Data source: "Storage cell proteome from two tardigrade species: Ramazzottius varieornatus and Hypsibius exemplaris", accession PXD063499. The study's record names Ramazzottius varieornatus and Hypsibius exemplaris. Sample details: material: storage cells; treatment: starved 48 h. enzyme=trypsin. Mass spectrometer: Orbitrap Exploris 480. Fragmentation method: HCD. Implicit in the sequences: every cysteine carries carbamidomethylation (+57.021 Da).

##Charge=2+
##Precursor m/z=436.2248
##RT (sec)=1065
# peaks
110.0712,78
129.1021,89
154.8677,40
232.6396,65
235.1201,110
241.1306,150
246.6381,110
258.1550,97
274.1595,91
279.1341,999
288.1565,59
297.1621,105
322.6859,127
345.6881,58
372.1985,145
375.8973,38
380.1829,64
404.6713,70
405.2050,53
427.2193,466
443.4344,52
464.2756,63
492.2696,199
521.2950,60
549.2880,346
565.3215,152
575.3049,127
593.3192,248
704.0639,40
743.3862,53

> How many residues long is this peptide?
The peptide has 7 residues.

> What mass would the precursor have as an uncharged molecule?
Neutral mass: 870.435 Da; formula: (m/z − 1.00728) × 2.

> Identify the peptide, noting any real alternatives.
TRPHTPY (very likely, 90%)

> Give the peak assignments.
y2 at 279.1341, y3 at 380.1829, b2 at 258.1550, b4 at 492.2696, b4(2+) at 246.6381, b5 at 593.3192, b5(2+) at 297.1621, b6(2+) at 345.6881, b2-17 at 241.1306, b5-18 at 575.3049, b5-18(2+) at 288.1565, a4 at 464.2756, a5 at 565.3215, precursor-18(2+) at 427.2193, int. PH at 235.1201, imm. H at 110.0712

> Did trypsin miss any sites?
Missed cleavages: none.

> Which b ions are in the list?
b2, b4, b5 and b6.